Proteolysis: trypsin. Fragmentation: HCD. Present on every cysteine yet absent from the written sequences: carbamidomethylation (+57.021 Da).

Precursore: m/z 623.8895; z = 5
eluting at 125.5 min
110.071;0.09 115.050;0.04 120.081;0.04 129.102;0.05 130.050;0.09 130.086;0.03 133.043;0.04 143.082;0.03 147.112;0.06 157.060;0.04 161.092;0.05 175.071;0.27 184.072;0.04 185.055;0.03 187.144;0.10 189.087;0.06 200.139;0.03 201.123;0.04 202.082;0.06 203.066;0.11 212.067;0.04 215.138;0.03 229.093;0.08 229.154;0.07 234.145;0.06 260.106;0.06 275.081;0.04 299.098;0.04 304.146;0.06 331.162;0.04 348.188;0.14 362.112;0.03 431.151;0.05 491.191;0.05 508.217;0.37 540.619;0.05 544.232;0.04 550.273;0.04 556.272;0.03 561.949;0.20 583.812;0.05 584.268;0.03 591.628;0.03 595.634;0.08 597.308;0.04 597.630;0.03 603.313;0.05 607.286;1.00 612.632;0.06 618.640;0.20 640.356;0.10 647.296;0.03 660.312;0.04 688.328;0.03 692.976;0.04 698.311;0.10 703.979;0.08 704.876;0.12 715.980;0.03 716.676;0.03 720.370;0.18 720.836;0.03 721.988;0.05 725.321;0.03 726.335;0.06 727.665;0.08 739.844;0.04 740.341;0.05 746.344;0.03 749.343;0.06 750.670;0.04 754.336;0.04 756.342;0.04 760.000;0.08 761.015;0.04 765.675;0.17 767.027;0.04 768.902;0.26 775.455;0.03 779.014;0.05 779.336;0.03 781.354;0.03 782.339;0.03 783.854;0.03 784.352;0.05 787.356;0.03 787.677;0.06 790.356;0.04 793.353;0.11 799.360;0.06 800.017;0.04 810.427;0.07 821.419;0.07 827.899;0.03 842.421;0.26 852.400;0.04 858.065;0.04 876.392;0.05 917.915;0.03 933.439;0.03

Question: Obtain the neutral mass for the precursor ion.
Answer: It is 3114.411 Da, since (m/z − 1.00728) × 5 gives that value.

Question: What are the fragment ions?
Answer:
147.112  y1+ +K
234.145  y2+ +S
348.188  y3+ +N
508.217  y4+ +C
607.286  y5+ +V
304.146  y5++
720.370  y6+ +I
821.419  y7+ +T
767.027  y20+++
858.065  y22+++ +CL
203.066  b2+ +DS
431.151  b4+ +NN
544.232  b5+ +L
703.979  b18+++
727.665  b19+++ +A
765.675  b20+++ +N
799.360  b21+++ +T
129.102  y1-H2O+
130.086  y1-NH3+
331.162  y3-NH3+
491.191  y4-NH3+
185.055  b2-H2O+
299.098  b3-H2O+
175.071  a2+
184.072  internal-SN-H2O
187.144  internal-TI-CO
202.082  internal-SN
215.138  internal-TI
229.093  internal-NN
260.106  internal-VC
275.081  internal-CN
362.112  internal-CNS
110.071  immonium H
120.081  immonium F
133.043  immonium C(cam)

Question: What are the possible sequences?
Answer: DSNNLCLHFNPRFNAHGDANTIVCNSK
Certainty: 99%

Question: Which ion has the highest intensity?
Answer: The peak at m/z 607.286 is the ion y5+, which here means the last 5 residues (VCNSK), charge 1+.

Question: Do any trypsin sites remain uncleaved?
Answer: 1, after R12.